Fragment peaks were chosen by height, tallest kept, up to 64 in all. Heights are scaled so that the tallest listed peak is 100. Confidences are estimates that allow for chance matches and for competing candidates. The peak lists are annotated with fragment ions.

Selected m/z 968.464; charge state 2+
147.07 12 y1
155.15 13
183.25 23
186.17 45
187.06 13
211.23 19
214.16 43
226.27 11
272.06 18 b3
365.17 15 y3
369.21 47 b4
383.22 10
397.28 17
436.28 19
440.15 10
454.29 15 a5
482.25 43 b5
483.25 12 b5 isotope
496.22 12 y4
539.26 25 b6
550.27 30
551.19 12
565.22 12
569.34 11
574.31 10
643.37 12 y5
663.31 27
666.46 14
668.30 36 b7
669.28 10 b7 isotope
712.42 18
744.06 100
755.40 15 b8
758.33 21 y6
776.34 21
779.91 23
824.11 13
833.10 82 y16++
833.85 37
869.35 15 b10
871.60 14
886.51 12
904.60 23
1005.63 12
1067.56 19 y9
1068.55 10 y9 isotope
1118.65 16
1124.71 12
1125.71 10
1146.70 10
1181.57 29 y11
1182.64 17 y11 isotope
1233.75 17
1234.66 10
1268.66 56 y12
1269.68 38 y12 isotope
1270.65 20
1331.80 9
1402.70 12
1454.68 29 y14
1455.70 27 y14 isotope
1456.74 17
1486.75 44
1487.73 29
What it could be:
1. VGDPLGESGGPVLDFMSMK 99%
Chemical formula: C84H134N20O28S2
Cleavages seen: 12 of 18
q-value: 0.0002
Neutral mass: 1934.913 Da
Residues whose order the peaks leave open: V1-D3, P11-L13, S17-M18

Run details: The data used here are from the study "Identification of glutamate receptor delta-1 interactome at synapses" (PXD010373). The biological material was derived from Mus musculus. Recorded for this sample: strain: Swiss; material: brain synaptic membrane fraction; time: postnatal day 15; extract: immunoprecipitation, on-bead tryptic digest. Proteins were proteolysed with trypsin. Spectra were recorded on Orbitrap Fusion Lumos using HCD fragmentation. Fragment m/z values are accurate only to about 0.5.